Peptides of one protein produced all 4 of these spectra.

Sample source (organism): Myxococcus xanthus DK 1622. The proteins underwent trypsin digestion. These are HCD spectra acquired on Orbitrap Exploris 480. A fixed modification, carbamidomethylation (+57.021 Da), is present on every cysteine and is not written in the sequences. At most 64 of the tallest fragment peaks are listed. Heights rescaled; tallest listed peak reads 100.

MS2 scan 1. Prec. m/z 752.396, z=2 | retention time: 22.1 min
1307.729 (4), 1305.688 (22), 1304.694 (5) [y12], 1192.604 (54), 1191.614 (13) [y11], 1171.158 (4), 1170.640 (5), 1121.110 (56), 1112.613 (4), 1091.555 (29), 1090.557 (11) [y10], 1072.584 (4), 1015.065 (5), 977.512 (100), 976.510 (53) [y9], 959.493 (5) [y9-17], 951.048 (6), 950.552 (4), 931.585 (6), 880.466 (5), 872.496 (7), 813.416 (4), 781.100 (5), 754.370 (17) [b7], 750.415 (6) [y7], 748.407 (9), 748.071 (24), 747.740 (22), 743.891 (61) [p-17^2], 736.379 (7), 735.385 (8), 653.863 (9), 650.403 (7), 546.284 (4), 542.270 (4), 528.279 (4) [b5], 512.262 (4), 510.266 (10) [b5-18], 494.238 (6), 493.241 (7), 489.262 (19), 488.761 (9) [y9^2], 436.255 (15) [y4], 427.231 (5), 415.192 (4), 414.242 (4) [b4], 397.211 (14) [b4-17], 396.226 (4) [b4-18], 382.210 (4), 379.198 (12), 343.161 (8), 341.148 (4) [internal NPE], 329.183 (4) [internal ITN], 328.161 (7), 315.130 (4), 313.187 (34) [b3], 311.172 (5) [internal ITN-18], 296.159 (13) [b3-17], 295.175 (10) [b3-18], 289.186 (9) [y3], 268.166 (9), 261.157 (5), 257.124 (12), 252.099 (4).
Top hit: QAITNPENTVFAAK
P(correct): 99%

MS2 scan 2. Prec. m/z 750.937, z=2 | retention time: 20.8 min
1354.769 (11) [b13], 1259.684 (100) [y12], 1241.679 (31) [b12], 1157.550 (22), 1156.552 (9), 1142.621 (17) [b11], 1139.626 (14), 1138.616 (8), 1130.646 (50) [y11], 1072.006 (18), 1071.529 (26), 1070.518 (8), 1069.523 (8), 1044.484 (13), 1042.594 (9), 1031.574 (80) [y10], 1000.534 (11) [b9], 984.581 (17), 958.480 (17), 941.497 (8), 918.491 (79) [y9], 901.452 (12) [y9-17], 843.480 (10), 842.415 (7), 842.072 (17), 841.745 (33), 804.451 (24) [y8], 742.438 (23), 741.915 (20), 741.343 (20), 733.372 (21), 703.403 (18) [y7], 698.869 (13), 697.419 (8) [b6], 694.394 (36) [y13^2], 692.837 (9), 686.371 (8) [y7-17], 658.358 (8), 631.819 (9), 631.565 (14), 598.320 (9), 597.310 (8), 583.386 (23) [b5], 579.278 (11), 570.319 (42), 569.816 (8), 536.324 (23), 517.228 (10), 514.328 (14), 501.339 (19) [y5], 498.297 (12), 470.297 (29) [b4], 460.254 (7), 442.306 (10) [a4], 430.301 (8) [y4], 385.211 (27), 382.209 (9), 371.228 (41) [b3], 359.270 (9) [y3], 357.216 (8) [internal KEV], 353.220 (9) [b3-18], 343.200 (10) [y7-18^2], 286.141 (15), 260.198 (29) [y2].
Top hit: LKEVLNTSDAAVLK
P(correct): 99%

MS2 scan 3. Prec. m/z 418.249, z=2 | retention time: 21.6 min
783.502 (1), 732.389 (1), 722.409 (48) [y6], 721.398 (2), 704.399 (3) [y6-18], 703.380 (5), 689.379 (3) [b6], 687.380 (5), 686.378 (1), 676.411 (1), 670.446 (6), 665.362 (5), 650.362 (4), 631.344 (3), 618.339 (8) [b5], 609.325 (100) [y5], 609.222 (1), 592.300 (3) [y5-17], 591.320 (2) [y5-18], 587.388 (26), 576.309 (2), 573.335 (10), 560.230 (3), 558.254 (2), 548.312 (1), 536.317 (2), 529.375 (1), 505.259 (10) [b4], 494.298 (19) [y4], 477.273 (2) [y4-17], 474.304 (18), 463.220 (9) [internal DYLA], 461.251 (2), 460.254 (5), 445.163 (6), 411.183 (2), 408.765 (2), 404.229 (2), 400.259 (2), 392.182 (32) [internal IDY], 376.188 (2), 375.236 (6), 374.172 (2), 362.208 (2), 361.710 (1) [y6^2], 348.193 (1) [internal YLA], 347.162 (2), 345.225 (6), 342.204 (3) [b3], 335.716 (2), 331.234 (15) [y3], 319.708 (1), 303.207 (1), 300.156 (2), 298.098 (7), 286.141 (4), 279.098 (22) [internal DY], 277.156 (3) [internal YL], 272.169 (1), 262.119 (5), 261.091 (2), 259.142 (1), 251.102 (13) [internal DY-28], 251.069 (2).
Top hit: LIDYLAK
P(correct): 99%

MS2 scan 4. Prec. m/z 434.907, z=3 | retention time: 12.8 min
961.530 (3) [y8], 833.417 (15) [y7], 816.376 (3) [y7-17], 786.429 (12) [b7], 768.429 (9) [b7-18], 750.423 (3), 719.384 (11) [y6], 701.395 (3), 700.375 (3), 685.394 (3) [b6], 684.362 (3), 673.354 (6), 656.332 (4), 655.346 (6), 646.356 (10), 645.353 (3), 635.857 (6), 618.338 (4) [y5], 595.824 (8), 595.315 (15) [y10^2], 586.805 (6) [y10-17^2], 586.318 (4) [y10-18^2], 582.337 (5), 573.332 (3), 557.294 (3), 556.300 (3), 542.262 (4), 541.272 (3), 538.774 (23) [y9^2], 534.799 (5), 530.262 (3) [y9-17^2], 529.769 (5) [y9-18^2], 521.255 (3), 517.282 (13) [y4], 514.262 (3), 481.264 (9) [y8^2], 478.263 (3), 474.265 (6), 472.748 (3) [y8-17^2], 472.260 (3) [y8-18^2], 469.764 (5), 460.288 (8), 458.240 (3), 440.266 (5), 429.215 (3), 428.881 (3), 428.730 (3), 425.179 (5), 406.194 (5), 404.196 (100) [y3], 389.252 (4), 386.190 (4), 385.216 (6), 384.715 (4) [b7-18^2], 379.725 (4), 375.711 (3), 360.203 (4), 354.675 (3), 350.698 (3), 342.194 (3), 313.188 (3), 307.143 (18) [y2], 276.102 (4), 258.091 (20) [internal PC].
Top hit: IIDKNTTIPCK
P(correct): 99%
Likely also present: HDTAMTGEATLR, charge 3, m/z 434.88; its peaks: y3 389.252, b4 425.179, y4 460.288, y6 646.356

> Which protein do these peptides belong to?
Chaperone protein DnaK (dnaK, P95334).

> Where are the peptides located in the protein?
QAITNPENTVFAAK (57-70), LIDYLAK (234-240), IIDKNTTIPCK (410-420), LKEVLNTSDAAVLK (571-584).

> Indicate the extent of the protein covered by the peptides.
A total of 46 of 607 residues (8%).